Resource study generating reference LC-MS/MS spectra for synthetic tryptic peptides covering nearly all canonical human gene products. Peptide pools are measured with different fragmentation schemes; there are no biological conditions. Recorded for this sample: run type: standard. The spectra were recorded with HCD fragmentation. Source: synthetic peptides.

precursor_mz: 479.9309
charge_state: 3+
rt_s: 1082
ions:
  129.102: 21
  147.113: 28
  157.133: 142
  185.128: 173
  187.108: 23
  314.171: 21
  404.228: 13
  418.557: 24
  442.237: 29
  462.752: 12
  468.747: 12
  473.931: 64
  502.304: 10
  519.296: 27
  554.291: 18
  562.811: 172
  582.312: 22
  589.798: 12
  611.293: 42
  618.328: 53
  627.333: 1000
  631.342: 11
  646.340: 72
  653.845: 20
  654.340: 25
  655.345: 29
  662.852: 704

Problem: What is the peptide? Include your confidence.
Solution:
- LAESLRHENLQK - 0.99

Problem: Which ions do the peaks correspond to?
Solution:
mz,ion
129.10,y1-H2O
147.11,y1
157.13,a2
185.13,b2
314.17,b3
404.23,b7²⁺
418.56,y10³⁺
442.24,y11³⁺
462.75,y7²⁺
468.75,b8²⁺
473.93,parent-H2O³⁺
519.30,y8²⁺
562.81,y9²⁺
582.31,b10²⁺
618.33,y10-H2O²⁺
627.33,y10²⁺
631.34,y5
646.34,b11²⁺
653.85,y11-H2O²⁺
654.34,y11-NH3²⁺
662.85,y11²⁺